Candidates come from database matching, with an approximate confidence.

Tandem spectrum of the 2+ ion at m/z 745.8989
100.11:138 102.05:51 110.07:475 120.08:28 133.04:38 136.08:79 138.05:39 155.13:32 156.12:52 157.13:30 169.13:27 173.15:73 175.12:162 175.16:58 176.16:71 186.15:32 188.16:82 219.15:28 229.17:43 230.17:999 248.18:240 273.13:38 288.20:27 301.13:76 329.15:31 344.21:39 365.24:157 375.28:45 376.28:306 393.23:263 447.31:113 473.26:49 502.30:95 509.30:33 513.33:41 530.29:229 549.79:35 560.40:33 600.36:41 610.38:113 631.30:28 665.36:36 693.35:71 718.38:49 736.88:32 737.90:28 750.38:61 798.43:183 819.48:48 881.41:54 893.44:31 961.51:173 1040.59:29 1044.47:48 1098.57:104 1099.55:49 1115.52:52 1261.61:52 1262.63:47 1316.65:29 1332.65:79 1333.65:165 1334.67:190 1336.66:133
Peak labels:
y1	376.28
y2	447.31
y3	610.38
y5	798.43
y6	961.51
y7	1098.57
y7^2	549.79
b1	393.23
b2	530.29
b3	693.35
b4	750.38
b5	881.41
b6	1044.47
b7	1115.52
a1	365.24
a2	502.30
a3	665.36
precursor-H2O^2	736.88
internal HY-CO	273.13
internal HY	301.13
H immonium	110.07
Y immonium	136.08
intact tag	230.17
ID: [+229.1629]-YHYGMYAK[+229.1629], probability 99%
Modifications: a TMT 6/10/11-plex tag on the N-terminus and a TMT 6/10/11-plex tag on K8
Share of listed intensity explained: 60%
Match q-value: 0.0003
From protein: Complement component 8, alpha polypeptide (C8A, Q2KIH5)
Location: 328-335

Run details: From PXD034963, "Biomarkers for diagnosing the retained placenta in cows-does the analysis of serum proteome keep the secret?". The sample was prepared from Bos taurus. Sample details: material: serum; time: 12-24 h after calving; mixed groups: retained placenta and physiologic puerperium samples plus pooled internal standard. Enzymatic digestion was performed using trypsin. These spectra were measured on Q Exactive.